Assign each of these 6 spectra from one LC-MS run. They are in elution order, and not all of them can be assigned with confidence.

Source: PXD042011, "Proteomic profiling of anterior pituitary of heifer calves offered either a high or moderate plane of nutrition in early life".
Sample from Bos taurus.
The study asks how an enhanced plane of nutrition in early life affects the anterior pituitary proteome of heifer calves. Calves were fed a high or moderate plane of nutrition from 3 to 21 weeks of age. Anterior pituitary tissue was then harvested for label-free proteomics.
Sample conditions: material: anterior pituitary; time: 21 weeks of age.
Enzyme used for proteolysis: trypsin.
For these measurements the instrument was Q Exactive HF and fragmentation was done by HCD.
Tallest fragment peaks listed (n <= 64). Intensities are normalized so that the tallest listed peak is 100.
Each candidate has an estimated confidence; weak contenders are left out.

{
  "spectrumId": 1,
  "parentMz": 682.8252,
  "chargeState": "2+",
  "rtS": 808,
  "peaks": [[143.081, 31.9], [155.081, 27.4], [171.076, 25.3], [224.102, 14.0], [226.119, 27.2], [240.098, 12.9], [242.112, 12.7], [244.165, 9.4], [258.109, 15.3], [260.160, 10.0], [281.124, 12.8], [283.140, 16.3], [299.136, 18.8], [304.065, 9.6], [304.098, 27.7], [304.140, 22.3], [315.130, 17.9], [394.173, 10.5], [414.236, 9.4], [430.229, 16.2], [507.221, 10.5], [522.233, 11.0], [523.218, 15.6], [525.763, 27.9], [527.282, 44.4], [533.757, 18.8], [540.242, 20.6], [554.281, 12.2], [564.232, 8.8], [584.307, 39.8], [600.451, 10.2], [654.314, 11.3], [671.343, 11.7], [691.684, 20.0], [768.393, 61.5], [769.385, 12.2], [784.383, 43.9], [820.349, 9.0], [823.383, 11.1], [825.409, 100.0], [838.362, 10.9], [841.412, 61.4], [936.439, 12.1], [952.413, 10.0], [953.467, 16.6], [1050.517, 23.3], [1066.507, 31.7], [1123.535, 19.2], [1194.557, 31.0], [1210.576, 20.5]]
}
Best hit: GPSGP[Oxidation]QGPSGPP[Oxidation]GP[Oxidation]K
P(correct): 35%
Also possible: GPSGP[Oxidation]QGPSGP[Oxidation]P[Oxidation]GPK 30%
The site of the modification is ambiguous.
Fragment matches, assuming the first:
143.081	internal-GP[Oxidation]-CO
155.081	b2
171.076	internal-GP[Oxidation]
224.102	b3-H2O
240.098	internal-SGP[Oxidation]-H2O
242.112	b3
258.109	internal-SGP[Oxidation]
260.160	y2
281.124	b4-H2O
283.140	internal-QGP
299.136	b4
394.173	b5-H2O
430.229	y4
522.233	b6-H2O
523.218	b6-NH3
527.282	y5
533.757	y11^2
540.242	b6
584.307	y6
654.314	y14^2
671.343	y7
768.393	y8
820.349	b10-H2O
825.409	y9
838.362	b10
936.439	y10-NH3
953.467	y10
1066.507	y11
1123.535	y12
1210.576	y13

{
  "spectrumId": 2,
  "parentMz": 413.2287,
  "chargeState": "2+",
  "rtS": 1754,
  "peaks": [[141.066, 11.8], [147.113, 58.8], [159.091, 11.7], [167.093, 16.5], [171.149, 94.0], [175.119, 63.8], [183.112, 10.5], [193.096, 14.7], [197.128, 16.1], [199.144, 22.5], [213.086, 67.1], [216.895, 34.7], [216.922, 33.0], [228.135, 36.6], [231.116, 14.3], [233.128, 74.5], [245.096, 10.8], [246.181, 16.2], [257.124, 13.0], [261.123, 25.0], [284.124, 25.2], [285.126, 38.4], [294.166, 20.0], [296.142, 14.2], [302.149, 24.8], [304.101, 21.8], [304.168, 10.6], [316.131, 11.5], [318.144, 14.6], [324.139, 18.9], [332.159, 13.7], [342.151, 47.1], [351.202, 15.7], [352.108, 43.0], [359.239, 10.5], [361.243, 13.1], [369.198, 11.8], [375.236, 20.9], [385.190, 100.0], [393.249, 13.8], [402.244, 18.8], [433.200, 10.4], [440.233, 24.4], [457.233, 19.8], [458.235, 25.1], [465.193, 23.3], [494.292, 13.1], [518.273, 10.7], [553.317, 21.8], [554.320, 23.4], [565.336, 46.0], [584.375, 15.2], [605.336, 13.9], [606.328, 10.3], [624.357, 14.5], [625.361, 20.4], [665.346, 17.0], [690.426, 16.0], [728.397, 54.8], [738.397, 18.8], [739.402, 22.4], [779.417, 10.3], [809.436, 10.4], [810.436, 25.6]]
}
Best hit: PYATFVK
P(correct): 99%
Mods: none
Calculated mass: 824.4432 Da
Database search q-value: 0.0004
Fragment matches:
147.113	y1
233.128	a2
246.181	y2
261.123	b2
304.168	a3
332.159	b3
375.236	y3-H2O
393.249	y3
494.292	y4
565.336	y5
728.397	y6

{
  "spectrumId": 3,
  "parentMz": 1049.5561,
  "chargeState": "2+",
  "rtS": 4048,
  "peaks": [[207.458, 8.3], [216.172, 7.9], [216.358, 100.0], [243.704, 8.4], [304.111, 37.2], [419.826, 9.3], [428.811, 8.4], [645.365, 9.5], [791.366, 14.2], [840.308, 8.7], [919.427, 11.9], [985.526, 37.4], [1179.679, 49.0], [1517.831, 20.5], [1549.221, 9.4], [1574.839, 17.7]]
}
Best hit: GAP[Oxidation]GPQGPP[Oxidation]GAPGPLGIAGLTGAR
P(correct): 35%
Fragment matches:
645.365	y7
791.366	b9
919.427	b11
985.526	y22^2
1179.679	y13
1517.831	y17
1574.839	y18

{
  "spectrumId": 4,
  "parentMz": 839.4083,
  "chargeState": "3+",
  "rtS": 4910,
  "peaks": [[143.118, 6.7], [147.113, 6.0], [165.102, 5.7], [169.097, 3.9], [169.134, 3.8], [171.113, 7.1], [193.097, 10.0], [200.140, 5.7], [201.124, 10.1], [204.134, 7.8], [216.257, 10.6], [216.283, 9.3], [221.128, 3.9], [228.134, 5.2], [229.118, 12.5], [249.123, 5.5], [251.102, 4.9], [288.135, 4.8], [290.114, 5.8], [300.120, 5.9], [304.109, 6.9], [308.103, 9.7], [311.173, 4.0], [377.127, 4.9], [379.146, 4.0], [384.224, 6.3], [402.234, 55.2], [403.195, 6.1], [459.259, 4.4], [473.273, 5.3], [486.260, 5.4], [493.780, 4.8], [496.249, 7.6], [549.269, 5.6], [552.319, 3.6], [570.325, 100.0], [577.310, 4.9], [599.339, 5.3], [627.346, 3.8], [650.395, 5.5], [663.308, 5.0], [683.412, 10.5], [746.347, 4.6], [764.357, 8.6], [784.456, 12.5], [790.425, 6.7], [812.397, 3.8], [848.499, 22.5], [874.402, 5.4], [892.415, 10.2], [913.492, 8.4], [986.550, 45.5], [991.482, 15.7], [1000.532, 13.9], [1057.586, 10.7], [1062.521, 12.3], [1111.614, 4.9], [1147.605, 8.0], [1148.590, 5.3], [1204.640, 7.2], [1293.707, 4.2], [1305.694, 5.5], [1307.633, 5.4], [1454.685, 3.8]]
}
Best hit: [Carbamidomethyl]-YSIQNTQVAFC[Carbamidomethyl]FSETIPAPTGK
P(correct): 70%
Fragment matches:
143.118	internal-VA-CO
147.113	y1
169.097	internal-PA
171.113	internal-VA
193.097	a1
201.124	internal-SI
204.134	y2
228.134	y5-H2O^2
290.114	b2-H2O
379.146	internal-AFC[Carbamidomethyl]
384.224	y4-H2O
402.234	y4
403.195	b3-H2O
473.273	y5
549.269	b4
552.319	y6-H2O
570.325	y6
663.308	b5
683.412	y7
746.347	b6-H2O
764.357	b6
784.456	y8
874.402	b7-H2O
892.415	b7
913.492	y9
991.482	b8
1000.532	y10
1062.521	b9
1147.605	y11
1307.633	y12
1454.685	y13

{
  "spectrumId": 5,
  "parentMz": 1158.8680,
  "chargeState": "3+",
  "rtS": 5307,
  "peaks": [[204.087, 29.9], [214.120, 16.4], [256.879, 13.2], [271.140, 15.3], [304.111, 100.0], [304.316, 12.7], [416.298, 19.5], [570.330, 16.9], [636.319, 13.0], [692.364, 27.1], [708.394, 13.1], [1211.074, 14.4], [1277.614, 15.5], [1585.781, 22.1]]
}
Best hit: VNGSYEALSGGSTSEGFEDFTGGVTEWYELRK via the M+2 peak
P(correct): 60%
Fragment matches:
214.120	b2
271.140	b3
416.298	y3
708.394	y5
1585.781	y13

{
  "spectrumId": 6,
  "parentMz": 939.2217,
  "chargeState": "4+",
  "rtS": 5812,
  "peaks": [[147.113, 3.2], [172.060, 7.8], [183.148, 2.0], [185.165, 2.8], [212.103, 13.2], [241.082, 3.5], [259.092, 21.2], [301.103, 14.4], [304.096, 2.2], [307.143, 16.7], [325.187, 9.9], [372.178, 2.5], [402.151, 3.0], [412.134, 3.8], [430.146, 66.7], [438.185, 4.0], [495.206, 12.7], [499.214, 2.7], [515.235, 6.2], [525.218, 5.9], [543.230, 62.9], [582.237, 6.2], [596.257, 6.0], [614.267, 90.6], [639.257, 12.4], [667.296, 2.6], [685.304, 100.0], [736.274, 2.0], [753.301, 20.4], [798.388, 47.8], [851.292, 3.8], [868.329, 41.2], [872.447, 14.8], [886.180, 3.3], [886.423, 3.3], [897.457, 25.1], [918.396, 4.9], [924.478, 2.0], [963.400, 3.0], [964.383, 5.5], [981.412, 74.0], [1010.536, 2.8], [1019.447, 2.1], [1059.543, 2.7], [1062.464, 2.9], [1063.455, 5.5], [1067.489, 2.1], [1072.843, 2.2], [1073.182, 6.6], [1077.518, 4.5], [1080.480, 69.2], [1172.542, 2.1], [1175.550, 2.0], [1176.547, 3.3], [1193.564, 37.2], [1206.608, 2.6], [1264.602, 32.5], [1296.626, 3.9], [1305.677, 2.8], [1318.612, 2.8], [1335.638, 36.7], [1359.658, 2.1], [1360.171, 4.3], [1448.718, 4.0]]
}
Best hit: VIPNLPSEGQPALVEIHSMETLLQHTPEQEEMR via the M+1 peak
P(correct): 60%
Fragment matches:
185.165	a2
918.396	y7
1019.447	y8
1072.843	y28^3
1073.182	y28^3 13C
1359.658	y23^2
1360.171	y23^2 13C